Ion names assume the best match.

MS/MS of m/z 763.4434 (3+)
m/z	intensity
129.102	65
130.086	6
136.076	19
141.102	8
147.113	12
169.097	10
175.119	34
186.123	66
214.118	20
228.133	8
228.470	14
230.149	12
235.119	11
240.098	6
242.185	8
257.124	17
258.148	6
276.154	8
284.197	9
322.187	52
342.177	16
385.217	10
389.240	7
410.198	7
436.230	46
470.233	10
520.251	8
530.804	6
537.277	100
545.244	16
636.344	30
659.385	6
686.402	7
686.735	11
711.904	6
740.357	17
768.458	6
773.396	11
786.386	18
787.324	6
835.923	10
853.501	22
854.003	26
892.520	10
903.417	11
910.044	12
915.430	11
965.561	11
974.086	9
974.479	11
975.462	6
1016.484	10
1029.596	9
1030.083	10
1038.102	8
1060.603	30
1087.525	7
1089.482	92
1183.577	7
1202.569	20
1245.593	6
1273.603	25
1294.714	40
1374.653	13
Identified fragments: y1 +K 147.113; y2 +E 276.154; y3 +L 389.240; y7 892.520; y9 +PA 1060.603; y9++ 530.804; y11 +PH 1294.714; y12++ +K 711.904; y15++ +GIL 853.501; y16++ +I 910.044; y18++ +QQ 1038.102; b2 +NV 214.118; b3 +Q 342.177; b4 +Q 470.233; y1-H2O 129.102; y1-NH3 130.086; y2-H2O 258.148; y17-NH3++ 965.561; y18-NH3++ 1029.596; a2 186.123; int(IGI) 284.197; immonium Y 136.076; y15++ M+1 854.003
Interpretation: NVQQIGILKPHPAYVQLLEK (prob. 99%)
Modifications: none
Formula: C106H174N28O28
Calculated monoisotopic mass: 2287.3052 Da
Precursor mass error: +1.4 ppm
Backbone bonds with an ion: 11 of 19
From protein: DNA-directed RNA polymerase, mitochondrial (POLRMT, O00411)
Protein positions: 614-633
Order taken from the database: N1-V2, G6-L8, P10-H11, P12-A13, Y14-L17

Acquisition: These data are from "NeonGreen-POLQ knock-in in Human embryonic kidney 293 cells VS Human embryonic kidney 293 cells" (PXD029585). Organism: Homo sapiens. Sample conditions: strain: HEK-293T; material: nuclear extract; extract: mNeonGreen-Trap immunoprecipitation. Proteins were subjected to digestion with trypsin. Fragmentation was carried out by HCD, with Orbitrap Exploris 480 as the instrument.